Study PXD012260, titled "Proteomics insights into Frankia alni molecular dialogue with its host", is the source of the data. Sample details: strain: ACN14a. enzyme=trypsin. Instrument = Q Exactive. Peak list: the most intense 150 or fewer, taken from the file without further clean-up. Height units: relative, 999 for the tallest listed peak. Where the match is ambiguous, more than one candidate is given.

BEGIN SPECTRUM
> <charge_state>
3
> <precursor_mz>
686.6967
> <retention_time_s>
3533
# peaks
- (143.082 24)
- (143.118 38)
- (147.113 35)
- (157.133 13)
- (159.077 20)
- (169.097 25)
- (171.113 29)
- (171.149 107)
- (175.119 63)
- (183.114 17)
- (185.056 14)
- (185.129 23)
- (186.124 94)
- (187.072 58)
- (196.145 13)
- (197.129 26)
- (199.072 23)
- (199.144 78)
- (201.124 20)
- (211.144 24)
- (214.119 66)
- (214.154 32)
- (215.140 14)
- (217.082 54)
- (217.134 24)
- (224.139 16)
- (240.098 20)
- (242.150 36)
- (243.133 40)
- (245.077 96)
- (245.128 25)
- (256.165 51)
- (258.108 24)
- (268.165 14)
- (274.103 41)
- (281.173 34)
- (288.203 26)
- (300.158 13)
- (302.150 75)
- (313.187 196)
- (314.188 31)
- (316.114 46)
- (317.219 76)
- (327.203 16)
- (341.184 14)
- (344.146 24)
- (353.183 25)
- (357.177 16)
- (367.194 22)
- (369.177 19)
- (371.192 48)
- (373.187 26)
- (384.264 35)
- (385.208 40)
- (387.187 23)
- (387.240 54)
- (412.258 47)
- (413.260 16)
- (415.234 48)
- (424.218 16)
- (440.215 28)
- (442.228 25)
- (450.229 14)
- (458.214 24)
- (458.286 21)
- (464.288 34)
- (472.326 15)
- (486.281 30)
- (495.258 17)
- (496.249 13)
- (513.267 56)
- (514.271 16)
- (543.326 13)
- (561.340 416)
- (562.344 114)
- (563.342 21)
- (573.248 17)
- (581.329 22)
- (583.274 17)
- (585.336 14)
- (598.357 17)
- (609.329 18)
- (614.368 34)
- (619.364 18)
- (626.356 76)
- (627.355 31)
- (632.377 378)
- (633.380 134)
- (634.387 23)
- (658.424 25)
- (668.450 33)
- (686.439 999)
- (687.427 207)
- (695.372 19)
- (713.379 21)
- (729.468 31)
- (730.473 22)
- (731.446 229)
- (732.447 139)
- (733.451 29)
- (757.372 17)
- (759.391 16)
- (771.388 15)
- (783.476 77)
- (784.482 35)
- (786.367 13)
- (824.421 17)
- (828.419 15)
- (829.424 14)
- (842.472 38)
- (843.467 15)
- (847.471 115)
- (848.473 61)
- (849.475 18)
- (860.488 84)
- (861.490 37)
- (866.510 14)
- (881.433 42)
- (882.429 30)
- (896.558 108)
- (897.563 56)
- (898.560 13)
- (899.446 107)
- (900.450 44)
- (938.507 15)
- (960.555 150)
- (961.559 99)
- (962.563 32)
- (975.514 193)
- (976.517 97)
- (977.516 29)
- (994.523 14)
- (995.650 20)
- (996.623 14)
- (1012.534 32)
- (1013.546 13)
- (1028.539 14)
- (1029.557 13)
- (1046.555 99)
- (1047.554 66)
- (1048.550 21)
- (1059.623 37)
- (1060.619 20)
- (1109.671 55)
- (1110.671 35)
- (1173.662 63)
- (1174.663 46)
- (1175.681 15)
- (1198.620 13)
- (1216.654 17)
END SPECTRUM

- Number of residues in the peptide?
  20 residues long.

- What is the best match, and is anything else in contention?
  AALEQLSEGLADEVAPFGIK
Confidence: almost certain, 99%

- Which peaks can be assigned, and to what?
  y5 (561.340), y6 (632.377), y7 (731.446), y9 (975.514), y7 M+1 (732.447), y6 M+1 (633.380), y5 M+1 (562.344), b9 (899.446), y10 (1046.555), y9 M+1 (976.517), internal DE (245.077), y8 (860.488), b6 (626.356), y3 (317.219), internal PFG (302.150), y10 M+1 (1047.554), internal EG (187.072), b5 (513.267), internal SE (217.082), b3 (256.165), internal LEQ (371.192), internal VAPF (415.234), internal ADE (316.114), b9 M+1 (900.450), b9-H2O (881.433), internal SEG (274.103), internal LE (243.133), b4 (385.208), internal GL-CO (143.118), y8-H2O (842.472), y8 M+1 (861.490), internal QL (242.150), y1 (147.113), y4 (464.288), y5++ (281.173), internal QL-CO (214.154), b10 (1012.534), b6 M+1 (627.355), b9-H2O M+1 (882.429), y9 M+2 (977.516), internal GL (171.113), y7 M+2 (733.451), internal APFG (373.187), internal AP (169.097), internal LEQ-H2O (353.183), internal ALEQ (442.228), internal PF (245.128), internal DEV (344.146), b2 (143.082), internal PF-CO (217.134), internal EQ (258.108), y6 M+2 (634.387), internal SE-H2O (199.072), internal LSEG (387.187), internal AL (185.129), b4-H2O (367.194), y10 M+2 (1048.550), b7 (713.379), internal EG-CO (159.077), internal LS (201.124), internal EQ-H2O (240.098), b7-H2O (695.372), b6-NH3 (609.329), b8-H2O (824.421), y12 (1216.654), a6 (598.357), b5-H2O (495.258), internal LS-H2O (183.114), b5 M+1 (514.271), internal GLAD (357.177), b10-H2O (994.523), internal LE-CO (215.140), internal VAP (268.165), y10-H2O (1028.539), b10 M+1 (1013.546), internal EGL (300.158), internal AL-CO (157.133)

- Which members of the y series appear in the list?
  y1, y3, y4, y5, y6, y7, y8, y9, y10 and y12.

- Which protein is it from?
  3-ketoacyl-acyl carrier protein oxidoreductase (Partial match) (FRAAL3642, Q0RJM7), residues 279 to 298.

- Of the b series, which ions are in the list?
  b2, b3, b4, b5, b6, b7, b9 and b10.